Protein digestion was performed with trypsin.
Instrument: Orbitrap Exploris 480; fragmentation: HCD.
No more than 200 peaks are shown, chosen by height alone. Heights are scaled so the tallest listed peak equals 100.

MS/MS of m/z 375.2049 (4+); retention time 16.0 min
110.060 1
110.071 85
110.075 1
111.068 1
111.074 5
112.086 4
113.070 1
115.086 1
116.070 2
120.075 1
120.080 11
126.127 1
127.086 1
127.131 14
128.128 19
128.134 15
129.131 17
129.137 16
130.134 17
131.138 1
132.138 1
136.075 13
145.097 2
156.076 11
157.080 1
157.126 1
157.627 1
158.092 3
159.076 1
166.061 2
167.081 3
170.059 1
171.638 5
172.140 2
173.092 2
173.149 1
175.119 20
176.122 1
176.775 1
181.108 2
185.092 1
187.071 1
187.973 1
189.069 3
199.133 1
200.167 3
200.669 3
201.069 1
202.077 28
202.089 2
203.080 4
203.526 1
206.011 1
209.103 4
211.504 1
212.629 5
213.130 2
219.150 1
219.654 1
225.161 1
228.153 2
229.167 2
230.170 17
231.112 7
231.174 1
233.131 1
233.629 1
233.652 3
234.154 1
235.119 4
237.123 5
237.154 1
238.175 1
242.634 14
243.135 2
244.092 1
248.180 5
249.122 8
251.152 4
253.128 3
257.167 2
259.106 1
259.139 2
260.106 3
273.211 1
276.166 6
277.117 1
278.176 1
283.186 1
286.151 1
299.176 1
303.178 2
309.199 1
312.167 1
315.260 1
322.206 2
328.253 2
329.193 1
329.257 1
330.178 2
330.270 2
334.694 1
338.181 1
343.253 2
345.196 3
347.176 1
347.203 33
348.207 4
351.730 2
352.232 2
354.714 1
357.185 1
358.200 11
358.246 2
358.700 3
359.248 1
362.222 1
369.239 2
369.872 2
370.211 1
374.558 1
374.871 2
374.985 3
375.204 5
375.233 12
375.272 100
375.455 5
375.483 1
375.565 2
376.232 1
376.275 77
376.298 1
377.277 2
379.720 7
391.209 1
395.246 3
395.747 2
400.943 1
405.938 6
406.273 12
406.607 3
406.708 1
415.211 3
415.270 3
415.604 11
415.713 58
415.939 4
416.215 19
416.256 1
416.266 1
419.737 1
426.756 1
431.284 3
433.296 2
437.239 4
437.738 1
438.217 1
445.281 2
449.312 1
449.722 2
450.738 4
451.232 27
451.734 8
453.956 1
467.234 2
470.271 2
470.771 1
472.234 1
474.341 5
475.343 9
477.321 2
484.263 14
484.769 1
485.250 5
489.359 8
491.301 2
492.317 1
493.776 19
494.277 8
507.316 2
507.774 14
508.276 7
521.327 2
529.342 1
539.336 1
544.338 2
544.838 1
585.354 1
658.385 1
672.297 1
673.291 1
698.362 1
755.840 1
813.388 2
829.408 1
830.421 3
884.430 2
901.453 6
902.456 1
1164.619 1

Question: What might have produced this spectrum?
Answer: (tmt)-DRVDDALHATR
How sure: 0.99
Alternatives: n/a

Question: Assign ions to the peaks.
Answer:
110.07	imm H
111.07	imm H+i
112.09	imm R-17
126.13	reporter ion
127.13	reporter ion
128.13	reporter ion
128.13	reporter ion
129.13	reporter ion
129.14	reporter ion
130.13	reporter ion
131.14	reporter ion
145.10	int(AT-28)
158.09	y1-17
159.08	int(DA-28)
173.09	int(AT)
175.12	y1
176.12	y1+i
181.11	int(HA-28)
187.07	int(DA)
209.10	int(HA)
230.17	whole tag
231.17	whole tag+i
233.63	y4-18^2
242.63	y4^2
243.14	y4^2+i
251.15	b2^2
259.14	y2-17
276.17	y2
299.18	y5^2
329.19	y3-18
330.18	y3-17
334.69	y6^2
345.20	b1
347.20	y3
348.21	y3+i
358.20	b4^2
358.70	b4^2+i
375.20	prec^4
375.46	prec^4+i
406.71	b5-18^2
415.71	b5^2
416.22	b5^2+i
449.72	y8^2
451.23	b6^2
451.73	b6^2+i
467.23	y4-17
484.26	y4
507.77	b7^2
508.28	b7^2+i
698.36	b4-17
813.39	b5-17
830.42	b5
884.43	b6-17
901.45	b6
902.46	b6+i

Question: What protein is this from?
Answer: Chaperonin GroEL (groL, A0AAD0YWA6, Chryseobacterium indologenes), residues 394 to 404; the same sequence is also encoded elsewhere (other genes: 2).

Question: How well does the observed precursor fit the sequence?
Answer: Calc. m/z 375.2047, error +0.4 ppm.

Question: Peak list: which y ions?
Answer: y1, y2, y3, y4, y5, y6 and y8.

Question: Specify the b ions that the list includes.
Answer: b1, b2, b4, b5, b6 and b7.